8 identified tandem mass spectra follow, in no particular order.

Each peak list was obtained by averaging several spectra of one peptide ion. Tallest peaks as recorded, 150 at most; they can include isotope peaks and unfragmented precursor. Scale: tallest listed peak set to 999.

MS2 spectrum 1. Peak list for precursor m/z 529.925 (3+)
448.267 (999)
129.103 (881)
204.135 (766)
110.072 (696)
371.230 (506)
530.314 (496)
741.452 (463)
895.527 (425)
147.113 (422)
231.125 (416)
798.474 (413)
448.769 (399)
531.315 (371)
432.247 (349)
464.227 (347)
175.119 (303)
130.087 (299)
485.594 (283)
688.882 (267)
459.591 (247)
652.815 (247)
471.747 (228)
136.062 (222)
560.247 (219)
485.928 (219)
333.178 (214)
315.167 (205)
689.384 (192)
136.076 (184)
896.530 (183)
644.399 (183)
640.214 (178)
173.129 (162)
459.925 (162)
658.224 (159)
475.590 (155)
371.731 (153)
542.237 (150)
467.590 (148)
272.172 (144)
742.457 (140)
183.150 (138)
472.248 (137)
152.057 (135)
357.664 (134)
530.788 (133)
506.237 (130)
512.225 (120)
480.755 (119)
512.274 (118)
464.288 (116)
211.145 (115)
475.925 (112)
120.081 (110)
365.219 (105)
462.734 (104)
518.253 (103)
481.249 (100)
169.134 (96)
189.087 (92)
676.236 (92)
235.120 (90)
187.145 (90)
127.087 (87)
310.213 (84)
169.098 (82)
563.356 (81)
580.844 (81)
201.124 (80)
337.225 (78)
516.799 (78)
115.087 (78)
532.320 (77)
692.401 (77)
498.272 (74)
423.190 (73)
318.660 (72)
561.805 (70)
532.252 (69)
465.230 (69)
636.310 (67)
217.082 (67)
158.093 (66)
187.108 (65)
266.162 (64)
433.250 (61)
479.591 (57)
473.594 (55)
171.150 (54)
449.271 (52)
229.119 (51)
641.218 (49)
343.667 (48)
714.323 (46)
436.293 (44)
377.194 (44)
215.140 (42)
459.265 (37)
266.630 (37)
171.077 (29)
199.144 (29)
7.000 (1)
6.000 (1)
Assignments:
110.072 imm(H)
129.103 y1-H2O
130.087 y1-NH3
147.113 y1
171.150 int(VV-CO)
183.150 int(PL-CO)
187.108 y2-NH3
199.144 int(VV)
201.124 int(VE-CO)
204.135 y2
211.145 int(PL)
229.119 int(VE)
235.120 int(HP)
266.162 y5²⁺
310.213 int(PLV)
315.167 y3-H2O
333.178 y3
365.219 int(PGPL)
371.230 y7²⁺
371.731 y7²⁺ iso1
432.247 y4
433.250 y4 iso1
448.267 y9²⁺
448.769 y9²⁺ iso1
449.271 y9²⁺ iso2
464.288 int(PGPLV)
516.799 y10²⁺
563.356 int(PGPLVV)
580.844 y11²⁺
644.399 y6
741.452 y7
742.457 y7 iso1
798.474 y8
895.527 y9
896.530 y9 iso1
Best candidate: MS(+79.97)EKHPGPLVVEGK, probability 99%
Molecular formula: C66H111N18O23PS | Backbone bonds with an ion: 11 of 13

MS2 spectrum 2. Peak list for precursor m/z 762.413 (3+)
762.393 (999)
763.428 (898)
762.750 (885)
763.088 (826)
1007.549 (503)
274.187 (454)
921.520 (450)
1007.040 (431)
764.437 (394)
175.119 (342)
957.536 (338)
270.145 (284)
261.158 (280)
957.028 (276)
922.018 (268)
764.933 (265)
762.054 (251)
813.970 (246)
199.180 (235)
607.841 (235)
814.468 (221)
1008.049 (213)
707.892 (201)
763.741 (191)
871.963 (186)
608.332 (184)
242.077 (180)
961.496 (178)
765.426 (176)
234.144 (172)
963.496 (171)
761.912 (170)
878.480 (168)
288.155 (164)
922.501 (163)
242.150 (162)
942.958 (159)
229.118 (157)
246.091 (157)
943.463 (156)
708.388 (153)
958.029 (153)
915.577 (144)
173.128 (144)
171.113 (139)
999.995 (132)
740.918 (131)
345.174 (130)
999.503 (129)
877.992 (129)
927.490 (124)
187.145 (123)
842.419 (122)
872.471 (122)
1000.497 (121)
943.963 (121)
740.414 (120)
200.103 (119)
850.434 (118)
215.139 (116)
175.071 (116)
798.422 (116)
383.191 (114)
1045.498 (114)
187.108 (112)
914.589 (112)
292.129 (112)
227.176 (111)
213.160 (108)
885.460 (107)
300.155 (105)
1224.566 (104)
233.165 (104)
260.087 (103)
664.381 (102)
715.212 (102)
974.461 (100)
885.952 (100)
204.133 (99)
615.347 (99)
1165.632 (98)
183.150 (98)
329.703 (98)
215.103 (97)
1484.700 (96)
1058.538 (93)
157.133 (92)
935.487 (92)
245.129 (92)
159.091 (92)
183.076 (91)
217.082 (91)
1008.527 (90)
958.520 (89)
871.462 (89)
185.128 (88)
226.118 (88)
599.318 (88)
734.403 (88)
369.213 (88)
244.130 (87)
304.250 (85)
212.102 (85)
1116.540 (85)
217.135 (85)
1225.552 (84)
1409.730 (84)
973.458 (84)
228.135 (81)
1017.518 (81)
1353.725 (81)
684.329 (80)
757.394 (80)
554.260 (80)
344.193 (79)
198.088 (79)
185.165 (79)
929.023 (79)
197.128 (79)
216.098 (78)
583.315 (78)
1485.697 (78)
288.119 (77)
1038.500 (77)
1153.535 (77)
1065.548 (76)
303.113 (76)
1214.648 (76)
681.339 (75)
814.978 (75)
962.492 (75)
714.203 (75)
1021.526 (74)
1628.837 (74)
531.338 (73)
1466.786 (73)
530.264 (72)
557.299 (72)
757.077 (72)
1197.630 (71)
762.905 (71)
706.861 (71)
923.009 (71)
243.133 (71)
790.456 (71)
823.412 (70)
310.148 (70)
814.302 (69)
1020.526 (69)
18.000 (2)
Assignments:
175.071 a2
175.119 y1
242.077 b3-H2O
260.087 b3
531.338 y4
599.318 y10-NH3²⁺
607.841 y10²⁺
608.332 y10²⁺ iso1
664.381 y11²⁺
707.892 y12²⁺
708.388 y12²⁺ iso1
813.970 y14²⁺
814.468 y14²⁺ iso1
814.978 y14²⁺ iso2
871.462 b9
877.992 y15²⁺
878.480 y15²⁺ iso1
921.520 y16²⁺
922.018 y16²⁺ iso1
957.028 y17²⁺
957.536 y17²⁺ iso1
958.029 y17²⁺ iso2
958.520 y17²⁺ iso3
1197.630 y10-NH3
1214.648 y10
Best candidate: N(+0.98)SGLASQVISLPPFQVDLSRR, probability 90%
Molecular formula: C100H165N29O32 | Backbone bonds with an ion: 10 of 20

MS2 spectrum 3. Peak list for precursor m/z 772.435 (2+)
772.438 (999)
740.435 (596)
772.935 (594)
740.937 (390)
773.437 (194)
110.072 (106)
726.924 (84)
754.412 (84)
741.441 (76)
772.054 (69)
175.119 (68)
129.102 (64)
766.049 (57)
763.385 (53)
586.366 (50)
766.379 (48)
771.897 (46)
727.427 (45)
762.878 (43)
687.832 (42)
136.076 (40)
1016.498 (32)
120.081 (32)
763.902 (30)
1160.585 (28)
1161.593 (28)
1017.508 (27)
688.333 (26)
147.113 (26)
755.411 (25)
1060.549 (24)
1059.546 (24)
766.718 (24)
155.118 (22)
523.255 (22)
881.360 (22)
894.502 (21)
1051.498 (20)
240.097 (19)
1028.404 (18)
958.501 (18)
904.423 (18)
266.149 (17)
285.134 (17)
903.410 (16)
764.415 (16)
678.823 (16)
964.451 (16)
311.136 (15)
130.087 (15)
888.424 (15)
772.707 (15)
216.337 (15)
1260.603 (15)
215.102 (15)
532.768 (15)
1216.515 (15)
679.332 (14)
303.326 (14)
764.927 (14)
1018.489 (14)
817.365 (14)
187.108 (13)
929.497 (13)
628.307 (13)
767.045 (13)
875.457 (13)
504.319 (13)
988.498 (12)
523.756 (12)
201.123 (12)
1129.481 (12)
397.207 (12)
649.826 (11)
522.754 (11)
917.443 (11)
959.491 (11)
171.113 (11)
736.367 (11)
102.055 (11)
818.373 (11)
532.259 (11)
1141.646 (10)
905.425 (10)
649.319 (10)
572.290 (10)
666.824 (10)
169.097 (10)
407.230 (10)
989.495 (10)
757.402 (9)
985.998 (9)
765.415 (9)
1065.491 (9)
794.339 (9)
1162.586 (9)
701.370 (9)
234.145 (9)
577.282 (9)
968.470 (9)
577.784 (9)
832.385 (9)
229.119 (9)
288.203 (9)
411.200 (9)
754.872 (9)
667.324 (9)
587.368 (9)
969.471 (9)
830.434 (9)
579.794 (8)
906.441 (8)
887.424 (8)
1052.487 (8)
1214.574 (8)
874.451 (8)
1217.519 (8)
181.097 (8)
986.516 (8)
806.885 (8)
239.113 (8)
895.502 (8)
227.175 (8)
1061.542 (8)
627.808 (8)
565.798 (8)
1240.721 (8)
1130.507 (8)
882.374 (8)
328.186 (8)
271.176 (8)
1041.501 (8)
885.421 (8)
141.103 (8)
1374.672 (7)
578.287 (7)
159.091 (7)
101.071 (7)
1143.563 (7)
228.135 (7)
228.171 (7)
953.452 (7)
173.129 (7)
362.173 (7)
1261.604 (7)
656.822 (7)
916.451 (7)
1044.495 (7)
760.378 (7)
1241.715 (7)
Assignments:
102.055 imm(E)
175.119 y1
271.176 y2-NH3
288.203 y2
572.290 b10²⁺
586.366 y5
587.368 y5 iso1
740.435 parent-CH4SO²⁺
740.937 parent-CH4SO²⁺ iso1
741.441 parent-CH4SO²⁺ iso2
763.902 parent-NH3²⁺
764.415 parent-NH3²⁺ iso1
764.927 parent-NH3²⁺ iso2
772.438 parent²⁺
772.935 parent²⁺ iso1
773.437 parent²⁺ iso2
830.434 y7
894.502 b8-CH4SO
895.502 b8-CH4SO iso1
929.497 y8
958.501 b8
959.491 b8 iso1
1141.646 y10
1143.563 b10
1240.721 y11
1241.715 y11 iso1
Best candidate: M(+15.99)RVLVVEDNALLR, probability 90%
Molecular formula: C66H118N20O20S | Backbone bonds with an ion: 8 of 12

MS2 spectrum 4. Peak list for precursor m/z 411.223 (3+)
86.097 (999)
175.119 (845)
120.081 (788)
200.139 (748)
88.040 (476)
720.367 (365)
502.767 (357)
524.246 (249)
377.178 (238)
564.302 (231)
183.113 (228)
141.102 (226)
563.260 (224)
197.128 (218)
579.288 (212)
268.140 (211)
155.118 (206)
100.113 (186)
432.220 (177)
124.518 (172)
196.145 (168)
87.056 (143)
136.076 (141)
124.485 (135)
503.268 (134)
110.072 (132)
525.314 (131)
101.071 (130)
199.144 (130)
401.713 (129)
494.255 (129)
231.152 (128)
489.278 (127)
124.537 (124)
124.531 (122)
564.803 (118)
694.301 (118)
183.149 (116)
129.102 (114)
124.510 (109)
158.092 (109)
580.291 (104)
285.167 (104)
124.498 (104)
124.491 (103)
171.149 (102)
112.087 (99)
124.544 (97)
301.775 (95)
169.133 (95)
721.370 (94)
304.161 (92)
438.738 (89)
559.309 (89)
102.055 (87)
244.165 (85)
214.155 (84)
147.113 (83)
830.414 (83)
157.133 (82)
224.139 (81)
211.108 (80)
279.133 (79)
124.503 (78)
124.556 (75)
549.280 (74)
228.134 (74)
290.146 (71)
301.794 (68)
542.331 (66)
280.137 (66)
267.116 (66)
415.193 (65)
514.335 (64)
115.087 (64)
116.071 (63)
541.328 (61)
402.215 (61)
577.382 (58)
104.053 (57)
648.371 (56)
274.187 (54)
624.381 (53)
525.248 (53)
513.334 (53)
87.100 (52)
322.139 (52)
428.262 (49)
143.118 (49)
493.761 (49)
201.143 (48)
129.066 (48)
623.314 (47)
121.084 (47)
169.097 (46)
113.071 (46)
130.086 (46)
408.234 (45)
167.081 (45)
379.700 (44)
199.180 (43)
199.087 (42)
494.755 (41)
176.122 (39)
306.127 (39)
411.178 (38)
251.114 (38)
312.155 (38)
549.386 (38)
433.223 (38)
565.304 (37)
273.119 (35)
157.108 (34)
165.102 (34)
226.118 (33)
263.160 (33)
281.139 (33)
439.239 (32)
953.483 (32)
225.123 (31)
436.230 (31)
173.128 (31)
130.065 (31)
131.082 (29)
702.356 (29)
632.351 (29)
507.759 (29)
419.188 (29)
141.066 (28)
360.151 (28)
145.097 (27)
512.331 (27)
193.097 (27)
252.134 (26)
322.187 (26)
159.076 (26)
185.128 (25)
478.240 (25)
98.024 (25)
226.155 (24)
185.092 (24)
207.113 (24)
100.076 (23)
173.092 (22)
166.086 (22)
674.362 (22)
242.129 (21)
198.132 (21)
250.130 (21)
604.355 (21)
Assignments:
86.097 imm(L/I)
87.056 a1
87.100 imm(L/I) iso1
88.040 imm(D)
101.071 imm(Q)
112.087 imm(R-NH3)
120.081 imm(F)
121.084 imm(F) iso1
157.108 y1-H2O
158.092 y1-NH3
169.133 int(PV-CO)
175.119 y1
176.122 y1 iso1
197.128 int(PV)
198.132 int(PV) iso1
200.139 a2
201.143 a2 iso1
211.108 b2-NH3
228.134 b2
273.119 y2-NH3
285.167 int(QR)
290.146 y2
360.151 y3-NH3
377.178 y3
438.738 y7²⁺
439.239 y7²⁺ iso1
493.761 y8-H2O²⁺
494.255 y8-NH3²⁺
494.755 y8-NH3²⁺ iso1
502.767 y8²⁺
503.268 y8²⁺ iso1
524.246 y4
525.248 y4 iso1
559.309 y9²⁺
623.314 y5
702.356 y6-H2O
720.367 y6
721.370 y6 iso1
Best candidate: NIQRPVFSDR, probability 99%
Molecular formula: C53H86N18O16 | Backbone bonds with an ion: 9 of 9

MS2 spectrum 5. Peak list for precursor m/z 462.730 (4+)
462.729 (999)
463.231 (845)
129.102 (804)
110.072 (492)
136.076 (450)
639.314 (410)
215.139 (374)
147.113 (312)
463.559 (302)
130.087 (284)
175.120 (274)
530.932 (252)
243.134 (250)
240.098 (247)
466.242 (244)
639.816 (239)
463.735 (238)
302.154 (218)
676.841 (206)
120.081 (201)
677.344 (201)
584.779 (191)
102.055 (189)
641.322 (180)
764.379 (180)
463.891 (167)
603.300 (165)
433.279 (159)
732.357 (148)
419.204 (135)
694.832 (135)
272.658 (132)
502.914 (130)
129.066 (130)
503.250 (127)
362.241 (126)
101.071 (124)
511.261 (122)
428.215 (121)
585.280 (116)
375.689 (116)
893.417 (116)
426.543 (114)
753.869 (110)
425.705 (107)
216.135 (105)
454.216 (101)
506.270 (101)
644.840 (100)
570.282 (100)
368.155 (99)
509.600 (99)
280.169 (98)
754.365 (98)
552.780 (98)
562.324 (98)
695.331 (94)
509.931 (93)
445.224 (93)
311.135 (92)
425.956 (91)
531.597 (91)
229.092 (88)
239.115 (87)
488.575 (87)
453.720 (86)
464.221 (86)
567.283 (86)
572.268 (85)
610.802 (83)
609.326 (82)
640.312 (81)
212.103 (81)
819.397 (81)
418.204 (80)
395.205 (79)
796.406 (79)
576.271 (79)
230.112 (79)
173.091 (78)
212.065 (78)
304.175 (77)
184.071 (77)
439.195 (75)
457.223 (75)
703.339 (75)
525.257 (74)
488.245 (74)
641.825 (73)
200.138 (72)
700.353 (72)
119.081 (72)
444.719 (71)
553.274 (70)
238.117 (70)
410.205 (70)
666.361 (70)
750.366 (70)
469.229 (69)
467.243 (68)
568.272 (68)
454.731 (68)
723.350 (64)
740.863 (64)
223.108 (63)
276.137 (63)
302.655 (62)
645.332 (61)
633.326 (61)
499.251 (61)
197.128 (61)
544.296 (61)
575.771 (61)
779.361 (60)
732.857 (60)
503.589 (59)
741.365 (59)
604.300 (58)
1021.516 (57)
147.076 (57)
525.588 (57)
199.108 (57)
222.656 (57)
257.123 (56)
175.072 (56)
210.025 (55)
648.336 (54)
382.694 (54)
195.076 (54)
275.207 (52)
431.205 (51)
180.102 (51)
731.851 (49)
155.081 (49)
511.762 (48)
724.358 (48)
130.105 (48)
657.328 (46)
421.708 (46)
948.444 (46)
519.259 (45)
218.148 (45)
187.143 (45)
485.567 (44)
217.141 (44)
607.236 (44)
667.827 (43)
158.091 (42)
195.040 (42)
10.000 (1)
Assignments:
101.071 imm(Q)
102.055 imm(E)
158.091 y1-NH3
175.120 y1
212.065 b2-NH3
229.092 b2
410.205 y6²⁺
418.204 y3
426.543 y11³⁺
462.729 parent⁴⁺
469.229 y12³⁺
502.914 y13³⁺
503.250 y13³⁺ iso1
503.589 y13³⁺ iso2
553.274 b5-H2O
567.283 y9²⁺
610.802 y10²⁺
633.326 y5
639.314 y11²⁺
639.816 y11²⁺ iso1
640.312 y11²⁺ iso2
694.832 y12-NH3²⁺
695.331 y12-NH3²⁺ iso1
703.339 y12²⁺
753.869 y13²⁺
754.365 y13²⁺ iso1
819.397 y6
948.444 y7
Best candidate: NNITQGSGKEWSKQDR, probability 99%
Molecular formula: C76H122N26O28 | Backbone bonds with an ion: 11 of 15

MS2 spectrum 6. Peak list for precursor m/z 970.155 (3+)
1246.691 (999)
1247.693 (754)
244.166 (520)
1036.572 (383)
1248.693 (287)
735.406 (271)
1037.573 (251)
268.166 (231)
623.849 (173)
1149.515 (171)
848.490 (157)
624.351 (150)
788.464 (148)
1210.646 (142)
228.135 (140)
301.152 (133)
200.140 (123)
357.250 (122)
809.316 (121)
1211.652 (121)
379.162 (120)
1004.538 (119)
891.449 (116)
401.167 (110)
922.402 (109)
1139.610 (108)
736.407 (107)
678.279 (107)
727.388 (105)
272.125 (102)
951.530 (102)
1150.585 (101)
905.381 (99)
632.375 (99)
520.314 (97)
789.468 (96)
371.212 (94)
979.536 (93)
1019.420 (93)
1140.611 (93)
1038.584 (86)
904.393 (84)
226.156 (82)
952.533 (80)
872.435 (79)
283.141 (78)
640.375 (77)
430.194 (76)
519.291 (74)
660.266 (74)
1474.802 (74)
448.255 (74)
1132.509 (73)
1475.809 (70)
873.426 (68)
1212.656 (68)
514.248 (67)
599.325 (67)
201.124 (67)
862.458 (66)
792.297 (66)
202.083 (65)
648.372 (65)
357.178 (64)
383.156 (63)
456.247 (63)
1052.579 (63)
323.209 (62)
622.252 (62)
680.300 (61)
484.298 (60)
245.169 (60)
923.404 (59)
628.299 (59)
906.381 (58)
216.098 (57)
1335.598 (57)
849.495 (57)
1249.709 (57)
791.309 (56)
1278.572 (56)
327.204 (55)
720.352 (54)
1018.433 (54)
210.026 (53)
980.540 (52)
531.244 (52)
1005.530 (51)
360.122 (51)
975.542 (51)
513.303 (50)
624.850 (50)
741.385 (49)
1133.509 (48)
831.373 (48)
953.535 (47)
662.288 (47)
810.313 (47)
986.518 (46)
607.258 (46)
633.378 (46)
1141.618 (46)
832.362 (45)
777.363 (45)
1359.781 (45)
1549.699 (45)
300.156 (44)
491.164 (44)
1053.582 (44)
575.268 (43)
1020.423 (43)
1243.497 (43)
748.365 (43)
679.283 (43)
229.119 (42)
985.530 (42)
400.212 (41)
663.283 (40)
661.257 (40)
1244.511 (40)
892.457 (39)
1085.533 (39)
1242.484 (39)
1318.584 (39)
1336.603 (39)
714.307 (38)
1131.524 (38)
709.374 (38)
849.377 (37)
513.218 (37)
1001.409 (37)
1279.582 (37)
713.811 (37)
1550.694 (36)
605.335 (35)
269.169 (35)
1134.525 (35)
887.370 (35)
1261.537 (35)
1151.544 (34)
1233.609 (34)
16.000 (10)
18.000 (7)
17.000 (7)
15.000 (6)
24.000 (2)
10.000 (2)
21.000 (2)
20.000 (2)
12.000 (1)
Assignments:
200.140 int(NL-CO)
201.124 int(IS)
202.083 b2
216.098 int(SQ)
226.156 y2-H2O
228.135 int(NL)
229.119 int(VE)
244.166 y2
245.169 y2 iso1
268.166 int(PLG)
269.169 int(PLG) iso1
283.141 b3-H2O
300.156 int(LEG)
301.152 b3
327.204 int(VNL)
357.178 int(NLE)
357.250 y3
379.162 int(SQY)
430.194 b4
456.247 int(VNLE)
520.314 y4
531.244 b5
599.325 int(PLGMIS)
623.849 y11²⁺
624.351 y11²⁺ iso1
624.850 y11²⁺ iso2
648.372 y5
660.266 b6-H2O
661.257 b6-NH3
678.279 b6
679.283 b6 iso1
735.406 y6
736.407 y6 iso1
791.309 b7-H2O
792.297 b7-NH3
809.316 b7
810.313 b7 iso1
848.490 y7
849.495 y7 iso1
979.536 y8
980.540 y8 iso1
1246.691 y11
1247.693 y11 iso1
1248.693 y11 iso2
1249.709 y11 iso3
1359.781 y12
1549.699 b14
1550.694 b14 iso1
Best candidate: NSVETM(+15.99)MVNLEGVEIPLGMISQYLPK, probability 95%
Molecular formula: C127H210N30O41S3 | Backbone bonds with an ion: 15 of 25

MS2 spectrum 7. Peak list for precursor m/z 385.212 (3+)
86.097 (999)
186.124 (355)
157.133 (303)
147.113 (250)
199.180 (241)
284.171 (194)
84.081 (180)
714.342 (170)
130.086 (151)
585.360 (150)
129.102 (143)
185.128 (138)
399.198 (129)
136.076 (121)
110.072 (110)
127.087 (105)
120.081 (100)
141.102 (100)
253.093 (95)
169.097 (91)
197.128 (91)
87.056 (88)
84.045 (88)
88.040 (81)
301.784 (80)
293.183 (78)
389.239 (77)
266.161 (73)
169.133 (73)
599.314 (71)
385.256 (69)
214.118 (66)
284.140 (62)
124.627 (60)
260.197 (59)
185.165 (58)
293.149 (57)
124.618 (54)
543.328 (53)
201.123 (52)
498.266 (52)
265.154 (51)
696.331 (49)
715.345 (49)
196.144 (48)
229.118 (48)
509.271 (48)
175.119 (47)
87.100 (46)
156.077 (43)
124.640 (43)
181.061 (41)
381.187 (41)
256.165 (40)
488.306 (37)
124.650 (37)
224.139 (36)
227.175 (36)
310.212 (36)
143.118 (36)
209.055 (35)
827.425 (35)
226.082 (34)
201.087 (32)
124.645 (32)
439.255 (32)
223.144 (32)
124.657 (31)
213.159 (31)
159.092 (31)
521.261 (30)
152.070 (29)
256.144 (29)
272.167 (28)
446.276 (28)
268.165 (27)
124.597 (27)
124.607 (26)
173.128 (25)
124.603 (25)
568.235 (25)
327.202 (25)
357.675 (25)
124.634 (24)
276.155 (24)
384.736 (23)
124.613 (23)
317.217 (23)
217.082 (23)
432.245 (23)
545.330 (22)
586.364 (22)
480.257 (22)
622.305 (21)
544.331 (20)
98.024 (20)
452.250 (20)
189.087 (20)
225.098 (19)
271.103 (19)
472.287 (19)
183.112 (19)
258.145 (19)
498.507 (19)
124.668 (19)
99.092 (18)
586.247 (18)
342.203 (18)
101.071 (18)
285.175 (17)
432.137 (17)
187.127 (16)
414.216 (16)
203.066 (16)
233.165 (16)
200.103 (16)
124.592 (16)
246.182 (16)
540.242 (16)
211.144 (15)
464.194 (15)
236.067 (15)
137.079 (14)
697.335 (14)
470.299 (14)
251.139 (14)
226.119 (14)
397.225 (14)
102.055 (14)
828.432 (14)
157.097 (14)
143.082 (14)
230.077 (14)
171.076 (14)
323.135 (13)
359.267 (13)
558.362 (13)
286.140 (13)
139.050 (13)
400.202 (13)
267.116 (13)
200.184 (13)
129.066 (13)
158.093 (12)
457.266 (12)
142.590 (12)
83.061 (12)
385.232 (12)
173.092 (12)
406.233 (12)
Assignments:
84.081 imm(K-NH3)
86.097 imm(L/I)
87.056 a1
87.100 imm(L/I) iso1
88.040 imm(D)
110.072 imm(H)
129.102 y1-H2O
130.086 y1-NH3
142.590 y2²⁺
147.113 y1
186.124 a2
187.127 a2 iso1
200.103 y3²⁺
214.118 b2
266.161 y2-H2O
284.171 y2
285.175 y2 iso1
327.202 b3
342.203 int(LID)
357.675 y6²⁺
381.187 y3-H2O
399.198 y3
400.202 y3 iso1
414.216 y7²⁺
480.257 y4-H2O
498.266 y4
599.314 y5
696.331 y6-H2O
697.335 y6-H2O iso1
714.342 y6
715.345 y6 iso1
827.425 y7
828.432 y7 iso1
Best candidate: NVLIDTVDHK, probability 99%
Molecular formula: C50H84N14O17 | Backbone bonds with an ion: 8 of 9

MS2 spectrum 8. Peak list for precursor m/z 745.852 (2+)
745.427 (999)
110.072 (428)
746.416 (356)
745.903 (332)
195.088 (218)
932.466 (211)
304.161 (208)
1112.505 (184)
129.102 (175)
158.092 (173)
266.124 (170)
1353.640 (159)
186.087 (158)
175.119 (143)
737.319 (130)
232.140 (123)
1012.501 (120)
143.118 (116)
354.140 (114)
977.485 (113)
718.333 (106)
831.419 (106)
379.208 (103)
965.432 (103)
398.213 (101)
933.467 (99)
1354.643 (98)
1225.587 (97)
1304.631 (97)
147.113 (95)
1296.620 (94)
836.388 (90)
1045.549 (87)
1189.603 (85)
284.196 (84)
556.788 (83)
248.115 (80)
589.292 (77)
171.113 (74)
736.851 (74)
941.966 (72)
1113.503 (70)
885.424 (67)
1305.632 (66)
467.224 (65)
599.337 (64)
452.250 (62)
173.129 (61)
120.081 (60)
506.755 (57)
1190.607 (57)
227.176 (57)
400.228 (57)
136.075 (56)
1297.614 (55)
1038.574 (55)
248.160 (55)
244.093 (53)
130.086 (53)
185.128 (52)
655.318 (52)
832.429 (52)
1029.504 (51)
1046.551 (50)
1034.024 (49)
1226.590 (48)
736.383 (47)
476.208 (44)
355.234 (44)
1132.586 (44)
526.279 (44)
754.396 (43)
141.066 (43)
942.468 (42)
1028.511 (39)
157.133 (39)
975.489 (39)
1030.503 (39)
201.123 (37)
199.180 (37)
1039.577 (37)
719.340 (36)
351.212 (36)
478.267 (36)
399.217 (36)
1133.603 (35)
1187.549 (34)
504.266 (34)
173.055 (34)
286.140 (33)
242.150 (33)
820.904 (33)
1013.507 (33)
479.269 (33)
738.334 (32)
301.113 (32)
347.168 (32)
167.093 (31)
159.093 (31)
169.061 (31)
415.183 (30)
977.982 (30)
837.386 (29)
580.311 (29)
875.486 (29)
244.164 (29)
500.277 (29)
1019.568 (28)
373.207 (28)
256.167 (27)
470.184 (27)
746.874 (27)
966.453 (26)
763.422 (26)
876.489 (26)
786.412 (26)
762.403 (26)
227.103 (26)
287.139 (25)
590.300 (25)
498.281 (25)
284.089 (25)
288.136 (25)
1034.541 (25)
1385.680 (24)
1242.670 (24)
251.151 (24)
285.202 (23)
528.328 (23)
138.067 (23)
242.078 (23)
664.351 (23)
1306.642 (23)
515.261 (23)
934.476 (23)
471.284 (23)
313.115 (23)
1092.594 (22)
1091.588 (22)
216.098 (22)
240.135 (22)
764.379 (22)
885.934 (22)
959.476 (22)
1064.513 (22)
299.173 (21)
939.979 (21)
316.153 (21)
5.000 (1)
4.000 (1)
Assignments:
158.092 y1-NH3
159.093 y1-NH3 iso1
169.061 b2-H2O
175.119 y1
232.140 y2
244.093 int(ADG)
284.089 b3-H2O
347.168 y3
415.183 int(LEDG)
476.208 y4
589.292 y5
590.300 y5 iso1
718.333 y6
719.340 y6 iso1
736.851 parent-H2O²⁺
831.419 y7
832.429 y7 iso1
932.466 y8
933.467 y8 iso1
934.476 y8 iso2
1045.549 y9
1046.551 y9 iso1
1132.586 y10
1133.603 y10 iso1
1189.603 y11
1190.607 y11 iso1
1304.631 y12
1305.632 y12 iso1
1306.642 y12 iso2
Best candidate: N(+0.98)ADGSLTLELEDGR, probability 99%
Molecular formula: C60H99N17O27 | Backbone bonds with an ion: 12 of 13

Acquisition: Sample: Escherichia coli. Fragmentation type: HCD.